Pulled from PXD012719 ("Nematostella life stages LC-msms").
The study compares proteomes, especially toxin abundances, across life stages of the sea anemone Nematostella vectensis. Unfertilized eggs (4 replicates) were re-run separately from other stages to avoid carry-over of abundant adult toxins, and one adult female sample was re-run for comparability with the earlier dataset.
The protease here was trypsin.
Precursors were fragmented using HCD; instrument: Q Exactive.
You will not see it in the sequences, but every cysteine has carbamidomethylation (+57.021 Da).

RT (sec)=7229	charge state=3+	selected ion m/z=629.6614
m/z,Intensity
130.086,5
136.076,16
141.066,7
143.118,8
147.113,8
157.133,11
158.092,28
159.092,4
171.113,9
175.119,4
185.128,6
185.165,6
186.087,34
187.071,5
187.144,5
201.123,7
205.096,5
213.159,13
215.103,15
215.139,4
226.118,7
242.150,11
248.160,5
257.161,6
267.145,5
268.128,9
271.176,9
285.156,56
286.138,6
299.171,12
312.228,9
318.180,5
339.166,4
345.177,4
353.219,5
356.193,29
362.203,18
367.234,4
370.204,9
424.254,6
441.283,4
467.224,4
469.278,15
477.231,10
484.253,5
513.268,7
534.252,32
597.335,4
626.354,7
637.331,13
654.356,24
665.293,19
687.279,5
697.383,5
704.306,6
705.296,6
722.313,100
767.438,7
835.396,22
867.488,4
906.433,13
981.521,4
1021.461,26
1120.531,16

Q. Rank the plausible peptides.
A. NAVAIGAGIVDALGMGDNTK
ID confidence: very strong
Close rivals: nothing close

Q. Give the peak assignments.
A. y1-NH3 = 130.09, internal AV-CO = 143.12, y1 = 147.11, internal AI-CO = 157.13, a2 = 158.09, internal AV = 171.11, internal AI = 185.13, internal IV-CO = 185.17, b2 = 186.09, internal DA = 187.07, internal IV = 213.16, internal VD = 215.10, internal AVA = 242.15, y2 = 248.16, a3 = 257.16, b3-H2O = 267.15, b3-NH3 = 268.13, b3 = 285.16, internal VDA = 286.14, internal IGAG = 299.17, b4-NH3 = 339.17, y3-NH3 = 345.18, b4 = 356.19, y3 = 362.20, a5 = 441.28, b5 = 469.28, y4 = 477.23, y5 = 534.25, b7 = 597.34, b8-NH3 = 637.33, b8 = 654.36, y6 = 665.29, y7-H2O = 704.31, y7 = 722.31, b9 = 767.44, y8 = 835.40, y9 = 906.43, y10 = 1021.46, y11 = 1120.53

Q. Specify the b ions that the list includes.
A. b2, b3, b4, b5, b7, b8 and b9.

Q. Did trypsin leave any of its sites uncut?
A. Missed sites: 0.

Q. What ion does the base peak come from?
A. What appears at m/z 722.313 is y7, namely the last 7 residues (GMGDNTK), charge 1+.

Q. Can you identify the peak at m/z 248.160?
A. m/z 248.160 is assigned as y2, that is, the last 2 residues (TK), charge 1+.